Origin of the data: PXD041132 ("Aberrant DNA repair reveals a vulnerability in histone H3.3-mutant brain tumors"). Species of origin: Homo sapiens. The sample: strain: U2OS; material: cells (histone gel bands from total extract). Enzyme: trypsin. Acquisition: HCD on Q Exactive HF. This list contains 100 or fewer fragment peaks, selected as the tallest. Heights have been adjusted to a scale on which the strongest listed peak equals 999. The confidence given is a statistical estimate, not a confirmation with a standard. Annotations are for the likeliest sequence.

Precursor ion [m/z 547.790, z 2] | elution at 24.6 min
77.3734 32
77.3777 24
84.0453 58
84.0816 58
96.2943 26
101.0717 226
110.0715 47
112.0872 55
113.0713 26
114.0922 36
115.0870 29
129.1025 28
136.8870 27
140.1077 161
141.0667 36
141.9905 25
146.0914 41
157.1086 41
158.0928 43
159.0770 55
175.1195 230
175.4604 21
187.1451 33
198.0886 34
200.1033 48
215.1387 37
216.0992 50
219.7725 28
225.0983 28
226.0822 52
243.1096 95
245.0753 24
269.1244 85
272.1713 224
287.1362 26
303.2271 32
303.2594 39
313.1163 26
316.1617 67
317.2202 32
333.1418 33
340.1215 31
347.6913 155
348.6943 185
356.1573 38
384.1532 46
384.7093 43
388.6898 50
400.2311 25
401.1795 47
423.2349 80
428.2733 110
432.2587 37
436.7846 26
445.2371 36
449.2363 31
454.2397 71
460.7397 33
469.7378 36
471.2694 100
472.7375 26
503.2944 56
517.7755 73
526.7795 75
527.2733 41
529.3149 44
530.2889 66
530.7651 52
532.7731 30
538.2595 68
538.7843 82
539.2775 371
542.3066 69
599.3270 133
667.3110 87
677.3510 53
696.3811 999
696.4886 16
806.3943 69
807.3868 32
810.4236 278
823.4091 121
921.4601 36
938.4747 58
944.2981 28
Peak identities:
mz,ion
175.1195,y1
272.1713,y2
428.2733,y3
347.6913,y5++
538.2595,b4
667.3110,b5
823.4091,b6
460.7397,b7++
157.1086,y1-H2O
158.0928,y1-NH3
677.3510,y5-NH3
806.3943,b6-NH3
538.7843,prec-H2O++
539.2775,prec-NH3++
84.0453,immonium E-H2O
110.0715,immonium H
112.0872,immonium R-NH3
Match: SK[Propionyl]EHERPR (85%) or anything else (15%)
Mods: propionylation on K2
Molecular formula: C45H75N17O15
Intensity explained: 29%
Bond coverage: 5 of 7
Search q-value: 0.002
Order not shown by the fragments: S1-E3